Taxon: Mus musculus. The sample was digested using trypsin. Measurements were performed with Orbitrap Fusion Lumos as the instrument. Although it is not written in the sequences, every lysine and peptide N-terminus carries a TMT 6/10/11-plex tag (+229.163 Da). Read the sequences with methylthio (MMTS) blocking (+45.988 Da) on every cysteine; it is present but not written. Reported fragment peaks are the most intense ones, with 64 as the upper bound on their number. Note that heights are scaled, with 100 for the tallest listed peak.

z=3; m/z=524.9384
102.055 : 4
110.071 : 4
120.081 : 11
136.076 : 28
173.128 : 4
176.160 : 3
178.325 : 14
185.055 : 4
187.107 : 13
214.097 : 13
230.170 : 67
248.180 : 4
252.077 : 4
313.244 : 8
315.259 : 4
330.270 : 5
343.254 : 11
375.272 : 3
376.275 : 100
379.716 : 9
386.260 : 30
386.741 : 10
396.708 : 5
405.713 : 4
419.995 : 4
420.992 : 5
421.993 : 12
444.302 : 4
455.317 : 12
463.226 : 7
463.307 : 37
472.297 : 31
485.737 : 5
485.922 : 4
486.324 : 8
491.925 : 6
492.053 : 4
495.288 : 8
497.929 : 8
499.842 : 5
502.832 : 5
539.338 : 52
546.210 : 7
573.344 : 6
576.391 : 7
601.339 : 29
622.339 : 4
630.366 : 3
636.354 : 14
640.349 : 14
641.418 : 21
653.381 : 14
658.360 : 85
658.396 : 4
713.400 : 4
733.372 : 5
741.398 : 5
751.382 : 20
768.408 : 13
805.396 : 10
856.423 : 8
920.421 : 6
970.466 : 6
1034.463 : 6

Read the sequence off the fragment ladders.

Since the precursor at m/z 524.9384 has charge 3+, its neutral mass is 1571.793 Da.

From the C-terminus, the y series, with water plus one proton (19.018) as its origin:
y1 376.275: +357.257 = K(+229.16)
y2 539.338: +163.063 = Y
y3 653.381: +114.043 = N
y4 768.408: +115.027 = D
Final y -> MH+: 804.39 = a stretch that the mass alone does not identify

b series (read from the N-terminus; start 1.007, a proton):
b1 343.254: +342.247 = L/I with the terminal +229.16
b2 472.297: +129.043 = E
b3 601.339: +129.042 = E
b4 658.360: +57.021 = G
b5 805.396: +147.036 = M(+15.99)
b6 920.421: +115.025 = D
b7 1034.463: +114.042 = N
From: last b ion; to: whole peptide (MH+ - H2O); difference: 520.33 = a gap (could be K(+229.16) + Y, in either order)

Match = LEEGM(ox)DNYK, mass (calc.) = 1571.791 Da. The steps do not tell L from I, so the letters chosen there are not shown by the ladders.

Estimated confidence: confident
Ions assigned: 102.055 (imm E), 136.076 (imm Y), 230.170 (whole tag), 315.259 (a1), 343.254 (b1), 376.275 (y1), 444.302 (a2), 472.297 (b2), 539.338 (y2), 573.344 (a3), 601.339 (b3), 630.366 (a4), 636.354 (y3-NH3), 640.349 (b4-H2O), 653.381 (y3), 658.360 (b4), 741.398 (b5-CH4SO), 751.382 (y4-NH3), 768.408 (y4), 805.396 (b5), 856.423 (b6-CH4SO), 920.421 (b6), 970.466 (b7-CH4SO), 1034.463 (b7)